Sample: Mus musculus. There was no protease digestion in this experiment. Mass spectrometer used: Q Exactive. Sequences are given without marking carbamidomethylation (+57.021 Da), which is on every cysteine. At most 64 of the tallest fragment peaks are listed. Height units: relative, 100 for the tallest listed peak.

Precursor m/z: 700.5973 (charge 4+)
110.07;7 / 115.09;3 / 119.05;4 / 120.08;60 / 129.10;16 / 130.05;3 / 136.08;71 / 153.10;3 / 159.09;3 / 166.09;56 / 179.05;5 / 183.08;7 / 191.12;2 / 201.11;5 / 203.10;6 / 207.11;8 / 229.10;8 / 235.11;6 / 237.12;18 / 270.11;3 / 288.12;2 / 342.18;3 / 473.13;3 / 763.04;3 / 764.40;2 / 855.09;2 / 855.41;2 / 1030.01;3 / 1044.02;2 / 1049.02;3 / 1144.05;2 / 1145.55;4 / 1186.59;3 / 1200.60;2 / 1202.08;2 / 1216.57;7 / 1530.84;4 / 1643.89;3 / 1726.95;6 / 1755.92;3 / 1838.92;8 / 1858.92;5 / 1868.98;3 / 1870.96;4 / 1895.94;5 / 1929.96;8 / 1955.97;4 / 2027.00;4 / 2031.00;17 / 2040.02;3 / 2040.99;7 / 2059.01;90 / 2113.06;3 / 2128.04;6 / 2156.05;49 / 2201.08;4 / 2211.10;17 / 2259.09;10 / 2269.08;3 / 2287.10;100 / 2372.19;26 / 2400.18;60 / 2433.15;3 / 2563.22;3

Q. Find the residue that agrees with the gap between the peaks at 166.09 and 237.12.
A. The residue matching the gap of 71.03 is alanine (A), residue mass 71.04.

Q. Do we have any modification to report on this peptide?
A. Yes, this peptide carries acetylation on the N-terminus.

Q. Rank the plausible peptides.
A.
1. [Acetyl]-SASEDVWRKDLKMIHGYPMIYAF [very strong]

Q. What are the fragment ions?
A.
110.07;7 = imm(H) / 115.09;3 = ? / 119.05;4 = ? / 120.08;60 = imm(F) / 129.10;16 = ? / 130.05;3 = b1 / 136.08;71 = imm(Y) / 153.10;3 = ? / 159.09;3 = imm(W) / 166.09;56 = y1 / 179.05;5 = ? / 183.08;7 = b2-18 / 191.12;2 = ? / 201.11;5 = internal-PM-28 / 203.10;6 = ? / 207.11;8 = internal-YA-28 / 229.10;8 = internal-PM / 235.11;6 = internal-YA / 237.12;18 = y2 / 270.11;3 = b3-18 / 288.12;2 = b3 / 342.18;3 = internal-PMI / 473.13;3 = ? / 763.04;3 = b19(3+) / 764.40;2 = ? / 855.09;2 = b21(3+) / 855.41;2 = ? / 1030.01;3 = b17(2+) / 1044.02;2 = ? / 1049.02;3 = ? / 1144.05;2 = b19(2+) / 1145.55;4 = ? / 1186.59;3 = ? / 1200.60;2 = b20(2+) / 1202.08;2 = ? / 1216.57;7 = b10 / 1530.84;4 = ? / 1643.89;3 = ? / 1726.95;6 = ? / 1755.92;3 = ? / 1838.92;8 = b15 / 1858.92;5 = ? / 1868.98;3 = ? / 1870.96;4 = ? / 1895.94;5 = b16 / 1929.96;8 = ? / 1955.97;4 = ? / 2027.00;4 = ? / 2031.00;17 = a17 / 2040.02;3 = ? / 2040.99;7 = b17-18 / 2059.01;90 = b17 / 2113.06;3 = ? / 2128.04;6 = ? / 2156.05;49 = b18 / 2201.08;4 = ? / 2211.10;17 = ? / 2259.09;10 = a19 / 2269.08;3 = b19-18 / 2287.10;100 = b19 / 2372.19;26 = a20 / 2400.18;60 = b20 / 2433.15;3 = ? / 2563.22;3 = b21

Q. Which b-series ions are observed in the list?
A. b1, b3, b10, b15, b16, b17, b18, b19, b20 and b21.